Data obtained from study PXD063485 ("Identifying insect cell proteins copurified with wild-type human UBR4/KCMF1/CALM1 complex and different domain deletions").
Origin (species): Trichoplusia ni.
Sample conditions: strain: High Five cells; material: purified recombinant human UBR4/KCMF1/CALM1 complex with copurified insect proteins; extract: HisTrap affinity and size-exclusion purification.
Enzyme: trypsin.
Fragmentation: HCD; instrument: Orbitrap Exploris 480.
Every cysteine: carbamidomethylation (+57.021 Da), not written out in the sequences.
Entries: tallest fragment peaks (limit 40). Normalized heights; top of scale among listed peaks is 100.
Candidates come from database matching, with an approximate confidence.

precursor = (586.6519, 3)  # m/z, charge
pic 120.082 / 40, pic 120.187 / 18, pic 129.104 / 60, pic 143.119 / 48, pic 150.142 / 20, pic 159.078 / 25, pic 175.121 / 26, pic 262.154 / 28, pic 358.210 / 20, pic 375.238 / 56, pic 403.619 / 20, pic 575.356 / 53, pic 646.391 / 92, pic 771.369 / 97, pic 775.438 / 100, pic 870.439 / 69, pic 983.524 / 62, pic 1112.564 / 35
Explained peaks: y1 175.121, y2 262.154, y3 375.238, y5 575.356, y6 646.391, y7 775.438, b7 771.369, b8 870.439, b9 983.524, b10 1112.564, y3-NH3 358.210, a2 159.078
Peptide call: GEDARLEVLEASLLSR (prob. 99%)
Modified residues: none
Formula: C74H128N22O27
Cleavages seen: 8 of 15
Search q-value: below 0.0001
Protein's organism: Trichoplusia ni
Neutral mass: 1756.934 Da
Order not fixed by the main ion series: G1-E7, S12-L13